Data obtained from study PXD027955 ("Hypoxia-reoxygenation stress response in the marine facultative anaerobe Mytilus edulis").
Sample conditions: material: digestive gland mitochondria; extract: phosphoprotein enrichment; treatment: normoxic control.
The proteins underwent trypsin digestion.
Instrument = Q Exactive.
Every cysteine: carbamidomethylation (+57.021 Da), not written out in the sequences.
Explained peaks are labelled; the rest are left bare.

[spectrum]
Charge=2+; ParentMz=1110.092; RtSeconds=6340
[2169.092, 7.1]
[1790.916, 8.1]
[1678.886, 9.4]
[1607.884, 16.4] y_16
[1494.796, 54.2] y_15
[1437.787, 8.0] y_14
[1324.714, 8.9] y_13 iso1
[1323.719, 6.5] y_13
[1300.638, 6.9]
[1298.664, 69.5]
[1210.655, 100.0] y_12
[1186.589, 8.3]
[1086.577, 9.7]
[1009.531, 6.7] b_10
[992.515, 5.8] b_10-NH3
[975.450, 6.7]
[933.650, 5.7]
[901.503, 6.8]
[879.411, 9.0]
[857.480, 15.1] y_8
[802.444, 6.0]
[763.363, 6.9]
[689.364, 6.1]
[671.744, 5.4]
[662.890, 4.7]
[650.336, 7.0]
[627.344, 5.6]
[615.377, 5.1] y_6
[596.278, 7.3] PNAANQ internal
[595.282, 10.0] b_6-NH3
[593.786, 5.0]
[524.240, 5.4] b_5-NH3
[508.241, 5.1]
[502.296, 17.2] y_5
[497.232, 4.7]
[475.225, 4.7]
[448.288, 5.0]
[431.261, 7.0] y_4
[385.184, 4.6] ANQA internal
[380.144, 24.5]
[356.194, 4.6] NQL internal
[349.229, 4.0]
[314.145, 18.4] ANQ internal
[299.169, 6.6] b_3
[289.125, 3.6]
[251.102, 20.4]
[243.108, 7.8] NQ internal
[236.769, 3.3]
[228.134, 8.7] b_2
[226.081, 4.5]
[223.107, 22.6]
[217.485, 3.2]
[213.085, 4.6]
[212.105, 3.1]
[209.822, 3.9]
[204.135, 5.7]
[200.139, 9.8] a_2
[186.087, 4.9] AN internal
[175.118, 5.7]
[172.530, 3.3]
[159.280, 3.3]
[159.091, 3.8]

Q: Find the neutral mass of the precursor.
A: It comes to 2218.169 Da, via (m/z − 1.00728) × 2.

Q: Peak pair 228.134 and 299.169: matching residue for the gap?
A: The gap equals 71.035 and corresponds to alanine (A), which has a residue mass of 71.037.

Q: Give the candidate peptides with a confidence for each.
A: NLANQAIGNLPNAANQLAGNIK
Conf.: confident, 99%
Runners-up: none found

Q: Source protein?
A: GOLIM4 (MEDL_21314, A0A8S3RPS2), residues 328 to 349; it is shared, with other genes numbering 1.

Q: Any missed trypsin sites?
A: Zero.

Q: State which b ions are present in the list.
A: b2, b3 and b10.